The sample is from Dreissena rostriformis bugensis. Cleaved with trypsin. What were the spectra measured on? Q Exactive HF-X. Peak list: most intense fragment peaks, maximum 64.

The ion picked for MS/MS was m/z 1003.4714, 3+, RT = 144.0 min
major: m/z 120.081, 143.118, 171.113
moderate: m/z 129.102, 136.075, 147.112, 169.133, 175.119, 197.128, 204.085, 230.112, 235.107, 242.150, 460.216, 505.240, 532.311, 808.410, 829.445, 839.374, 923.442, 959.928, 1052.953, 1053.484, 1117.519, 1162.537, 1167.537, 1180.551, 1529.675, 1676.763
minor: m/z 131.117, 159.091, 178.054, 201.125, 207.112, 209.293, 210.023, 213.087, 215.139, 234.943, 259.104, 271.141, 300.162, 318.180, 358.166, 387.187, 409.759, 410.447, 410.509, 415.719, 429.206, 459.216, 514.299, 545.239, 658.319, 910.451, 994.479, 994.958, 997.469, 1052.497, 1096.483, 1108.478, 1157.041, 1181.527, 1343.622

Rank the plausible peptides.
AVFSGNVTQWEIFDAYQEDFEKQEK
Probability: 0.99

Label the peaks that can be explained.
- immonium F, 120.081
- y1-H2O, 129.102
- immonium Y, 136.075
- a2, 143.118
- y1, 147.112
- immonium W, 159.091
- b2, 171.113
- internal VT, 201.125
- internal FS-CO, 207.112
- internal TQ, 230.112
- internal FS, 235.107
- internal SGN, 259.104
- internal GNV, 271.141
- b3, 318.180
- y3-NH3, 387.187
- y4-H2O, 514.299
- y4, 532.311
- internal TQWE, 545.239
- b7-NH3, 658.319
- y6, 808.410
- y7, 923.442
- y15^2+, 959.928
- p-H2O^3+, 997.469
- y8, 1052.497
- y17-NH3^2+, 1108.478
- y9-H2O, 1162.537
- y18^2+, 1167.537
- y9, 1180.551
- y10, 1343.622
- y12, 1529.675
- y13, 1676.763

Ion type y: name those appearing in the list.
y1, y4, y6, y7, y8, y9, y10, y12, y13, y15 and y18.

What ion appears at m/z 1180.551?
The identity of the m/z 1180.551 peak is y9: the last 9 residues (QEDFEKQEK), charge 1+.

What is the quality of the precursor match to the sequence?
Expected m/z 1003.4698; deviation +1.6 ppm.